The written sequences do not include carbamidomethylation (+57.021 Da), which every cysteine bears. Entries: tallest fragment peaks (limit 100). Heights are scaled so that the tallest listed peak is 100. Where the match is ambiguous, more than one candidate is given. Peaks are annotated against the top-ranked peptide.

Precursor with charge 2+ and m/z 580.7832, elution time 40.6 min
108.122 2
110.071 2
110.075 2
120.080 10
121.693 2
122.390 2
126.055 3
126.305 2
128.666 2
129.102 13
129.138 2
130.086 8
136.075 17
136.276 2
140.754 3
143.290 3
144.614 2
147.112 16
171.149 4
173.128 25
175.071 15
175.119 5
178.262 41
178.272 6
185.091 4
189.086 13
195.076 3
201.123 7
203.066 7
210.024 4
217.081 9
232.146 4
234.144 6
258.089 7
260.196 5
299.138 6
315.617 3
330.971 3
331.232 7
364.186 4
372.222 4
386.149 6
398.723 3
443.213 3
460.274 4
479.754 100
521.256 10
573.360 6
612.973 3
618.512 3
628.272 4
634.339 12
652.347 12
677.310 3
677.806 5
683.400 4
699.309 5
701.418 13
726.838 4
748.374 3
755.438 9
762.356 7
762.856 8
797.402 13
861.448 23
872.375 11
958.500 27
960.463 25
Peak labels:
479.75	y8 2+
958.50	y8
861.45	y7
147.11	y1
175.07	a2
701.42	y6
129.10	y1-H2O
130.09	y1-NH3
331.23	y3
203.07	b2
386.15	int. PCQ
573.36	y5
699.31	int. PCQLEA
260.20	y2
460.27	y4
628.27	int. PCQLE
ID: DSPCQLEALK
Assignment confidence: 0.99
PTMs: only the fixed ones
Calculated mass: 1159.5543 Da
Intensity explained: 42%
Cleavages seen: 8 of 9
Neutral mass: 1159.552 Da
Order not shown by the fragments: D1-S2
Looks chimeric with: SIYYITGESK/2 at m/z 580.79, with b2 201.12, y2 234.14, b3 364.19, y5 521.26, y6 634.34, y7 797.40, y8 960.46

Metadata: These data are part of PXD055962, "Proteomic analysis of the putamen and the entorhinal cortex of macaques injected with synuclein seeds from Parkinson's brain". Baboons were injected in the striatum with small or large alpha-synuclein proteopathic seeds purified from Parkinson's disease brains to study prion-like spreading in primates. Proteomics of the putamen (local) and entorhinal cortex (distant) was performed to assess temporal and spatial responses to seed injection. The sample: organism: Papio (baboon). The sample was digested using trypsin. Instrument used: Orbitrap Fusion Lumos. Fragmentation used: HCD.